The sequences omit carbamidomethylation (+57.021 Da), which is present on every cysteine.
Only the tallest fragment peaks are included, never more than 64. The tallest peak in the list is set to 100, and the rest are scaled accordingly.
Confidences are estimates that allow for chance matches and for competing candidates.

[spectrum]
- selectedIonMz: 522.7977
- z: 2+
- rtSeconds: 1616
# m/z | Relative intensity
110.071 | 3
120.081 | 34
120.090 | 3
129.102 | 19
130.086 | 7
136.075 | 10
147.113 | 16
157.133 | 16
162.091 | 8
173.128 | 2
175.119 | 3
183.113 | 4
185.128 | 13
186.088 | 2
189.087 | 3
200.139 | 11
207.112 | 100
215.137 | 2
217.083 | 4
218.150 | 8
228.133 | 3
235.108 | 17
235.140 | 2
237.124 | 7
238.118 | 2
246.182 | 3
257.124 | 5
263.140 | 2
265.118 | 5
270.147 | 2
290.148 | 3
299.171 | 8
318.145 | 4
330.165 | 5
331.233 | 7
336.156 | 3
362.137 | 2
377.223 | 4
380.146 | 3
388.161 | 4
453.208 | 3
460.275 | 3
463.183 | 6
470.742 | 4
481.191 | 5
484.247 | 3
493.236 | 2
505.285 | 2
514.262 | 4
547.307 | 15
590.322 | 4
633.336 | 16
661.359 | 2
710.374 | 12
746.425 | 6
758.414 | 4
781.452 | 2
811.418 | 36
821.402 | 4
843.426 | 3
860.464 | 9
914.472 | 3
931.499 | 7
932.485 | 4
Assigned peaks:
147.113: y1
246.182: y2
377.223: y3
505.285: y4
633.336: y6
746.425: y7
860.464: y8
931.499: y9
185.128: b2
299.171: b3
129.102: y1-H2O
130.086: y1-NH3
843.426: y8-NH3
914.472: y9-NH3
157.133: a2
257.124: GAQ internal
Best match: LANLGAQMVK [confident]
Mods: none | Elemental formula: C45H81N13O13S | Error: +1.0 ppm | Share of listed intensity explained: 27% | Bond coverage: 8 of 9
Likely also present: SFTYSELAK/2 at m/z 523.26, with y2 218.150, b2 235.108, y3 331.233, b3 336.156, y4 460.275, y5 547.307, y6 710.374, y7 811.418

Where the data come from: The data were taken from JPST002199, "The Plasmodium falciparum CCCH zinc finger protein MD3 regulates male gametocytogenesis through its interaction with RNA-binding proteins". The study asks how the CCCH zinc finger protein MD3 controls male gametocyte development in Plasmodium falciparum. Proximity labelling (BioID) of MD3 in gametocytes, followed by mass spectrometry of the biotinylated proteins, was used to map its interaction network. Conditions of this sample: organism: Plasmodium falciparum. Digestion of the proteins employed trypsin. Fragmentation by HCD.